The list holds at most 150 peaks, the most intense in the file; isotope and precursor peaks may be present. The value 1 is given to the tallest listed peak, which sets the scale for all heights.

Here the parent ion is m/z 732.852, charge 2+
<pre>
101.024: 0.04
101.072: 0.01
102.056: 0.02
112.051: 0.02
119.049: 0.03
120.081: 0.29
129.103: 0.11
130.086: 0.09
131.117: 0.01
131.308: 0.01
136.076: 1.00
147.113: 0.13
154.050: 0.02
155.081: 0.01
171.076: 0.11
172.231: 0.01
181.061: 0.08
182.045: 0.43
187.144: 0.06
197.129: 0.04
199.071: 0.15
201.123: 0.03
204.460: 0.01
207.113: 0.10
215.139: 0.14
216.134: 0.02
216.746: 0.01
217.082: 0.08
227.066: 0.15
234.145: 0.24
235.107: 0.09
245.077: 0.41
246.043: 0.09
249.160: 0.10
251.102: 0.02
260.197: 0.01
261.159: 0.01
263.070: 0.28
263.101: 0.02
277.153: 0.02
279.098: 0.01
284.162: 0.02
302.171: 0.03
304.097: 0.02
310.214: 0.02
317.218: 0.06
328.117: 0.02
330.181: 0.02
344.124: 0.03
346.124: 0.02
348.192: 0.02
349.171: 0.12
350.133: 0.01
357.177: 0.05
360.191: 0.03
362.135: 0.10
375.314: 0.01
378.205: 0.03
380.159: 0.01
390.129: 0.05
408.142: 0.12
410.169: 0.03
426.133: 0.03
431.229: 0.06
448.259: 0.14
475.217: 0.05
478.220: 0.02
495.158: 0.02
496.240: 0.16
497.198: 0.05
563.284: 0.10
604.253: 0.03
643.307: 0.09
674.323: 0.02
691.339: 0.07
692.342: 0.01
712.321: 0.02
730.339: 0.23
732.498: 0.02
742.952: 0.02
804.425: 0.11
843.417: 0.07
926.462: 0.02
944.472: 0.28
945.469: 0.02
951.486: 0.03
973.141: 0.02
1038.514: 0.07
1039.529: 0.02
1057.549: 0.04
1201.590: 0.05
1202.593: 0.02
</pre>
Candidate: EDYITLSFFDSK [0.99]
Theoretical neutral mass: 1463.6820 Da; Intensity explained: 63%; Cleavages seen: 10 of 11; Residues the ladder does not order: E1-D2
Annotation:
* 136.08 = immonium Y
* 245.08 = b2
* 120.08 = immonium F
* 944.47 = y8
* 234.15 = y2
* 730.34 = y6
* 496.24 = y4
* 227.07 = b2-H2O
* 215.14 = int. IT
* 147.11 = y1
* 349.17 = y3
* 408.14 = b3
* 129.10 = y1-H2O
* 249.16 = int. YI-CO
* 207.11 = int. SF-CO
* 643.31 = y5
* 235.11 = int. SF
* 130.09 = y1-NH3
* 217.08 = a2
* 843.42 = y7
* 187.14 = int. IT-CO
* 390.13 = b3-H2O
* 197.13 = int. IT-H2O
* 1057.55 = y9
* 410.17 = int. FFD
* 378.21 = int. YIT
* 201.12 = int. LS
* 302.17 = int. TLS
* 360.19 = int. YIT-H2O
* 102.06 = a1
* 277.15 = int. YI
* 926.46 = y8-H2O
* 712.32 = y6-H2O
* 216.13 = y2-H2O
* 330.18 = int. LSF-H2O
* 945.47 = y8 M+1
* 263.10 = int. FD
* 284.16 = int. TLS-H2O
* 251.10 = int. DY-CO
* 348.19 = int. LSF
* 350.13 = int. FDS
* 279.10 = int. DY
Probable co-eluting peptide: DM(+15.99)YSFLQDMGLK (2+), giving y2 260.20, b2 263.07, y3 317.22, b3 426.13, y4 448.26, y5 563.28, y7 804.43, y10 1201.59

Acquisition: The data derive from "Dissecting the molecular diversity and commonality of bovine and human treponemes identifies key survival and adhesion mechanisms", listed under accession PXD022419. Peptides were produced with trypsin as the protease. Instrument = Q Exactive.